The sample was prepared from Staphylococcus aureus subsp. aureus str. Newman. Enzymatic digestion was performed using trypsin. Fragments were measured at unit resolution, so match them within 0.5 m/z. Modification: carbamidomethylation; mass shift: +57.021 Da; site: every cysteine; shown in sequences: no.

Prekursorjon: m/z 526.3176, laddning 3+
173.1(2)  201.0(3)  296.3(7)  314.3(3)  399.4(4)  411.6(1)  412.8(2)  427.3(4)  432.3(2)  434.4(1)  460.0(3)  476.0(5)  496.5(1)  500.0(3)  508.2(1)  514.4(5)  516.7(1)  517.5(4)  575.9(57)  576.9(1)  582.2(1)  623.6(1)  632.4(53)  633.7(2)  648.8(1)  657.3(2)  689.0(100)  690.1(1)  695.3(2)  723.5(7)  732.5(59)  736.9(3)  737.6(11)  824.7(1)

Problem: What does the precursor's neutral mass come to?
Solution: 1575.931 Da, which is the difference m/z − 1.00728 multiplied by 3.

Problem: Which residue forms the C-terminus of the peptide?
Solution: R, arginine.

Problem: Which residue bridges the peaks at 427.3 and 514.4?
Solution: The step is 87.1; serine (S) has residue mass 87.0 and matches it.

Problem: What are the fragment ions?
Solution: b2 at 201.0, b3-H2O at 296.3, b3 at 314.3, a4 at 399.4, b4 at 427.3, y8^2 at 476.0, b5 at 514.4, y10^2 at 575.9, y11^2 at 632.4, y12^2 at 689.0, y13-H2O^2 at 723.5, y13^2 at 732.5

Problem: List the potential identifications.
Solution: ISLISISNTVDK[Label:13C(6)15N(2)]IR[Label:13C(6)15N(4)] (99%)

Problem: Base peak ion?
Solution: Ion y12^2 is the peak at m/z 689.0: the last 12 residues (LISISNTVDKIR), charge 2+.

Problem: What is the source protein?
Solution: Proline dipeptidase (NWMN_1434, A0A0H3KCW8), residues 111 to 124.

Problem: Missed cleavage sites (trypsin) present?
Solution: Missed cleavages: none.